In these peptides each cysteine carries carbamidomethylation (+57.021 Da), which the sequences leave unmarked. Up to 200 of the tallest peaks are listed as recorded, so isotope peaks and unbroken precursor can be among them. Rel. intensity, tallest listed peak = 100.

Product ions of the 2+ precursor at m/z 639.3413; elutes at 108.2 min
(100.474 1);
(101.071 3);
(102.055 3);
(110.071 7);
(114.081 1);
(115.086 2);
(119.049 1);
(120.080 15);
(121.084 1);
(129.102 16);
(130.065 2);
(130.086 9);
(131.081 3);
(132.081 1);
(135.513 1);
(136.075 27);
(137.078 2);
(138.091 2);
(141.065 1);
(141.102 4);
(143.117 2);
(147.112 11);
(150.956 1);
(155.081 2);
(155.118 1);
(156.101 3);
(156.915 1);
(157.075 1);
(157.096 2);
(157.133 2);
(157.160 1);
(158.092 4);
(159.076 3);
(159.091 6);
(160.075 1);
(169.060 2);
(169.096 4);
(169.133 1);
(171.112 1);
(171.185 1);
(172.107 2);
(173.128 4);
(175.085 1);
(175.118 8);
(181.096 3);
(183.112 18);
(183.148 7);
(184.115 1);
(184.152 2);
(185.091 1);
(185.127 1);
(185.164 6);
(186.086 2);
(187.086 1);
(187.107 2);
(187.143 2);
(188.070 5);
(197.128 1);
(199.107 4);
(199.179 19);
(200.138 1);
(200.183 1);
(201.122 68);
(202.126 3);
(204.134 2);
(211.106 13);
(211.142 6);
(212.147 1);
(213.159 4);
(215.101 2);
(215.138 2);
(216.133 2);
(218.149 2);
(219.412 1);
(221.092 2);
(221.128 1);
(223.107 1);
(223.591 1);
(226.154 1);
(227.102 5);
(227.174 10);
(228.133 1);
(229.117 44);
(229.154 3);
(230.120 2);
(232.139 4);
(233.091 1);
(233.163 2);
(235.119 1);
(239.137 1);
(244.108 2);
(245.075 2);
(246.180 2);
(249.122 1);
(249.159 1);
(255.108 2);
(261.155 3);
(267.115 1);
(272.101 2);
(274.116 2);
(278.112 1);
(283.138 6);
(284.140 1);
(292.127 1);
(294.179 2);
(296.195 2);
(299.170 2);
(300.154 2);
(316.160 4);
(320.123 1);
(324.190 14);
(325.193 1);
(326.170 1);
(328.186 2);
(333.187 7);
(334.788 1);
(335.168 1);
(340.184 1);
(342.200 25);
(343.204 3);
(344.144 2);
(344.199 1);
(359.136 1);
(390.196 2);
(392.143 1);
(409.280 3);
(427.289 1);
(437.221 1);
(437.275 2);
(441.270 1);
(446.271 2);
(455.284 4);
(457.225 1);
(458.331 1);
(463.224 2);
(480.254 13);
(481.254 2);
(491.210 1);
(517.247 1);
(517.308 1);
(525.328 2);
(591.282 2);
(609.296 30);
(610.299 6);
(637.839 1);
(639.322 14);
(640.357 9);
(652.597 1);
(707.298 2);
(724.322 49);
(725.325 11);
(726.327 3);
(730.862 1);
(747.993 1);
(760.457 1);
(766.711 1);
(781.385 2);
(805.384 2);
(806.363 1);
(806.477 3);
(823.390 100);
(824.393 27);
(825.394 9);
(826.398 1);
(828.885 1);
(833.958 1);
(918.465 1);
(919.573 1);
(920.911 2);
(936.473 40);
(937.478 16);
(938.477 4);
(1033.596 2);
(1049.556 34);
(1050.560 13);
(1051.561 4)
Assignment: EVLIVDEFTGR
Match confidence: 0.99
Molecular formula: C57H92N14O19 | Intensity explained: 68% | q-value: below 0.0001 | Measured neutral mass: 1276.668 Da | Stretches of unproven order: E1-V2
Fragment assignments: 175.118 y1, 232.139 y2, 333.187 y3, 480.254 y4, 609.296 y5, 724.322 y6, 823.390 y7, 936.473 y8, 1049.556 y9, 229.117 b2, 342.200 b3, 455.284 b4, 158.092 y1-17, 316.160 y3-17, 463.224 y4-17, 591.282 y5-18, 707.298 y6-17, 805.384 y7-18, 806.363 y7-17, 918.465 y8-18, 211.106 b2-18, 324.190 b3-18, 437.275 b4-18, 102.055 a1, 201.122 a2, 427.289 a4, 131.081 internal-TG-28, 141.065 internal-TG-18, 159.076 internal-TG, 185.164 internal-VL-28, 187.107 internal-VD-28, 199.179 internal-LI-28, 213.159 internal-VL, 215.101 internal-VD, 221.128 internal-FT-28, 227.174 internal-LI, 245.075 internal-DE, 249.122 internal-FT, 328.186 internal-IVD, 344.144 internal-VDE, 392.143 internal-DEF, 441.270 internal-LIVD, 457.225 internal-IVDE, 491.210 internal-VDEF, 120.080 F immonium, 121.084 F immonium+i, 200.183 internal-LI-28+i, 202.126 a2+i, 230.120 b2+i, 325.193 b3-18+i, 343.204 b3+i, 481.254 y4+i, 610.299 y5+i, 725.325 y6+i, 726.327 y6+2i, 824.393 y7+i, 825.394 y7+2i, 826.398 y7+3i, 937.478 y8+i, 938.477 y8+2i, 1050.560 y9+i, 1051.561 y9+2i

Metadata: Sample details: organism: Arabidopsis thaliana; strain: Col-0; material: purified chloroplasts from rosette leaves; time: about 9 weeks after sowing; medium: potting mix, short day (10 h light); extract: PreOmics iST lysis, S-trap tryptic digest. Digestion enzyme: trypsin. Acquired on Q Exactive HF with HCD.